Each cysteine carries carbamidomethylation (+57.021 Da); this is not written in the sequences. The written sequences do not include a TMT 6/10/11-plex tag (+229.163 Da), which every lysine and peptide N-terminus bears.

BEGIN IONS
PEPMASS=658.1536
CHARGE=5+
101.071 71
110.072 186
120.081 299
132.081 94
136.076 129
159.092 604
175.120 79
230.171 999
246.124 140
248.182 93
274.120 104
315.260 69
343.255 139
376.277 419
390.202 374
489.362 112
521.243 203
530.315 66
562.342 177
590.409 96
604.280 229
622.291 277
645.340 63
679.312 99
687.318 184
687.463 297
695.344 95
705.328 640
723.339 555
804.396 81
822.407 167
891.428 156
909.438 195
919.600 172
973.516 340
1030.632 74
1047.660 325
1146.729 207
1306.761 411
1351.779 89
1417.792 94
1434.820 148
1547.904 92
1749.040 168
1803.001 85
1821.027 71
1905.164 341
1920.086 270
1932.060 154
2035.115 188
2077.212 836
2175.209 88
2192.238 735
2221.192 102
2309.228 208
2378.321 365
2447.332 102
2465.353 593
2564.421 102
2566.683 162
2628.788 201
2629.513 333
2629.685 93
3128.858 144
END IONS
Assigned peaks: 376.277 is y1 +K, 562.342 is y3 +GE, 919.600 is y4 +K, 1047.660 is y5 +Q, 1146.729 is y6 +V, 1306.761 is y7 +C, 1434.820 is y8 +Q, 1547.904 is y9 +L, 1905.164 is y10 +K, 2077.212 is y12 +GD, 2192.238 is y13 +D, 2378.321 is y14 +W, 2465.353 is y15 +S, 2564.421 is y16 +V, 390.202 is b1 +C, 521.243 is b2 +M, 622.291 is b3 +T, 723.339 is b4 +T, 822.407 is b5 +V, 909.438 is b6 +S, 1030.632 is y5-NH3, 1417.792 is y8-NH3, 2175.209 is y13-NH3, 2447.332 is y15-H2O, 604.280 is b3-H2O, 705.328 is b4-H2O, 804.396 is b5-H2O, 891.428 is b6-H2O, 695.344 is a4, 246.124 is int. SW-CO, 274.120 is int. SW, 530.315 is int. GDK, 645.340 is int. DGDK, 101.071 is imm. Q, 159.092 is imm. W, 230.171 is whole tag
Top hit: CMTTVSWDGDKLQCVQKGEK (99%)
Modifications: only the fixed ones | Elemental formula: C130[13C]16H240N32[15N]4O42S3 | Calculated mass: 3285.7331 Da | Precursor mass error: -0.5 ppm | Share of listed intensity explained: 70% | Bonds covered: 17 of 19 | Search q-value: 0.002 | Protein match: Retinol-binding protein 1 (RBP1, P09455) | Location: 83-102 | Observed mass: 3285.732 Da

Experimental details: Material from Homo sapiens was analysed. Conditions of this sample: strain: iPSC line with NKX2-1 GFP and SFTPC tdTomato reporters; material: iPSC-derived alveolar epithelial type 2 cells; genotype: doxycycline-inducible KRAS G12D in AAVS1; extract: whole proteome; tmt mix: doxycycline vs vehicle. The proteins were cleaved with trypsin. Spectrometer: Q Exactive HF-X. Where isotope peaks gave a fragment's charge, it was converted to its singly charged m/z.